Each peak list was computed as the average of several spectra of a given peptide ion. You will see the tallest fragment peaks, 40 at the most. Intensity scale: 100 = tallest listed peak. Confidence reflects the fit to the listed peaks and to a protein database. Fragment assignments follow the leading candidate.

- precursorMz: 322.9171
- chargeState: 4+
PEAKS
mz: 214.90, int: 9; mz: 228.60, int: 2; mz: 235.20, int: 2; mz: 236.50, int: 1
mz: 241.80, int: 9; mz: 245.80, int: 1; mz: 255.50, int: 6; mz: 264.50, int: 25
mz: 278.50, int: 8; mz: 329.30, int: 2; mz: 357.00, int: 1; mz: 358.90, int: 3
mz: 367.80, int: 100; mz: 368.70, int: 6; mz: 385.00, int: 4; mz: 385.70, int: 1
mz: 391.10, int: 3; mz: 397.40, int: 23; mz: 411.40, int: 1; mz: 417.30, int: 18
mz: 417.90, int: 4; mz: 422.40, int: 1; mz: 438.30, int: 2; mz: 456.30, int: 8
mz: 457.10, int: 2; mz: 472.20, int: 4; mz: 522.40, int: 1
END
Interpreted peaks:
mz,ion
472.20,y3 +C[Carbamidomethyl]HR
367.80,y5 2+ +DF
417.30,y6 2+ +V
397.40,y9 3+ +KEV
456.30,b4
278.50,b5 2+ or y6 3+
457.10,b4 13C
Candidate peptides:
  VKEVVDFC[Carbamidomethyl]HR (confidence 99%)
Molecular formula: C56H89N17O16S
Monoisotopic mass: 1287.6394 Da
Organism: Escherichia coli
Residues whose order the peaks leave open: K2-V4, D6-F7, C8-R10

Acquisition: The sample derives from Escherichia coli. For these spectra the fragmentation method was CID. Low-resolution MS/MS; allow 0.5 m/z on fragment masses.